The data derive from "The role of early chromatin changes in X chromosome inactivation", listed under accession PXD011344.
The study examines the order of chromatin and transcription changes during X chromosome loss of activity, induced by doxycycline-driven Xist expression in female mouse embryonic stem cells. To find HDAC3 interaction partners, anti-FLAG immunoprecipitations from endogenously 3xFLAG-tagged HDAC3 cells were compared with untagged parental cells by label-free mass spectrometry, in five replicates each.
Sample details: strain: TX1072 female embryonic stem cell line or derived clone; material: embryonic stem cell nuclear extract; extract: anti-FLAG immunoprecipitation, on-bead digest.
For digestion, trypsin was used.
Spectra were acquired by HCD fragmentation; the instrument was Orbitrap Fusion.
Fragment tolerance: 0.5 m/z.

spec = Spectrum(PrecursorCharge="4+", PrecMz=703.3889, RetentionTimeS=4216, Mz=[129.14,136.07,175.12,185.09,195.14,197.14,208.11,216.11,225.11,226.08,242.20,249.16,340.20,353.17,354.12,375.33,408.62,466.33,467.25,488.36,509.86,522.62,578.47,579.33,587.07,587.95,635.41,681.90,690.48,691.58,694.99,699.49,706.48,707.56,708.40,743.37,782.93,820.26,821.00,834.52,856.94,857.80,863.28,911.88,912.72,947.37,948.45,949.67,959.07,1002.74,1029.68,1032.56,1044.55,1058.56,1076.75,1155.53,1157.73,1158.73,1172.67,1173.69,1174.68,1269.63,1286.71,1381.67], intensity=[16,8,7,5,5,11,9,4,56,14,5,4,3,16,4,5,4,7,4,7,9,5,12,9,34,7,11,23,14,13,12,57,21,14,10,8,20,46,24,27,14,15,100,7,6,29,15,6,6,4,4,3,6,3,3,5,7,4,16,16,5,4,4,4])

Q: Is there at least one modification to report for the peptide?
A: No, none.

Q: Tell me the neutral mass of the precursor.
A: 2809.526 Da, i.e. (m/z − 1.00728) × 4.

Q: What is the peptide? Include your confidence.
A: SHQLAAYRDLLIKEPQLQSMLSLR
Est. probability: 0.99

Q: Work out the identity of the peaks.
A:
136.07: imm(Y)
175.12: y1
197.14: a2
208.11: b2-NH3
225.11: b2
353.17: b3
354.12: b3 iso1
375.33: y3
466.33: b4
488.36: y4
578.47: b10^2
587.07: y10^2
706.48: y6
743.37: a7
820.26: b14^2 or y21^3
834.52: y7
863.28: y22^3
1058.56: y9-NH3
1155.53: b10
1172.67: y10
1381.67: b12

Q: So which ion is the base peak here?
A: m/z: 863.28 | Ion: y22^3 | Description: the last 22 residues (QLAAYRDLLIKEPQLQSMLSLR), charge 3+

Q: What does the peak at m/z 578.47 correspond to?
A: The signal at m/z 578.47 is annotated b10^2: the first 10 residues (SHQLAAYRDL), charge 2+.

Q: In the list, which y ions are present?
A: y1, y3, y4, y6, y7, y10 and y22.